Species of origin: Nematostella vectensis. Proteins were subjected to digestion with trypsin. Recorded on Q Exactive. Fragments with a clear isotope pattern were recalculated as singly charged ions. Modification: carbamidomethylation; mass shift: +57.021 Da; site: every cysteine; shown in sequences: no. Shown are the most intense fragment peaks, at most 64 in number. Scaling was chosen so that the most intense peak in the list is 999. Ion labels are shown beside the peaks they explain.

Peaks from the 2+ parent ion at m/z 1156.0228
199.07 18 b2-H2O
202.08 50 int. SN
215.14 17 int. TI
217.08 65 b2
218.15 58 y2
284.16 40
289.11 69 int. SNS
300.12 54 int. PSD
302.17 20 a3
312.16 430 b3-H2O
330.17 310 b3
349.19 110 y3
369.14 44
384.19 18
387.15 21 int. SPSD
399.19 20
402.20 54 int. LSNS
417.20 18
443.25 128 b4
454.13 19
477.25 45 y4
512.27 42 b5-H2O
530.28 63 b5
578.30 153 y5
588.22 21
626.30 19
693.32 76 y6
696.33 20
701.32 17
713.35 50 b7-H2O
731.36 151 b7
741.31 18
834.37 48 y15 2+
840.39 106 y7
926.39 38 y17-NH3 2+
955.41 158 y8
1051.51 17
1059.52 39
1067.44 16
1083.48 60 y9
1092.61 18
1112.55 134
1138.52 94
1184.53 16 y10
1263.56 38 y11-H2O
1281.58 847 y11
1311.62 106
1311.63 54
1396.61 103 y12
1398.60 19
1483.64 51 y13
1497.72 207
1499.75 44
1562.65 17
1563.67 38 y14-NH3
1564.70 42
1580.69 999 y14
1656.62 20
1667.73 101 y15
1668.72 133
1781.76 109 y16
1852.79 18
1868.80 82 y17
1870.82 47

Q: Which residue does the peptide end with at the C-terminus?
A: Residue: lysine (K).

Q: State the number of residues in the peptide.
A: It has 21 residues.

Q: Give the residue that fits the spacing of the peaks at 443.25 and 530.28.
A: The step is 87.03; serine (S) has residue mass 87.03 and matches it.

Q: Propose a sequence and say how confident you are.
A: DTILSNSPSDPTQDFDTQMAK (very strong, 99%)

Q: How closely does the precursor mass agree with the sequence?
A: Calculated m/z 1156.0234 implies an error of -0.5 ppm.

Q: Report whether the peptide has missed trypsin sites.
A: None present.

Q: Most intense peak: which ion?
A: The ion y14 gives the peak at m/z 1580.69; it corresponds to the last 14 residues (PSDPTQDFDTQMAK), charge 1+.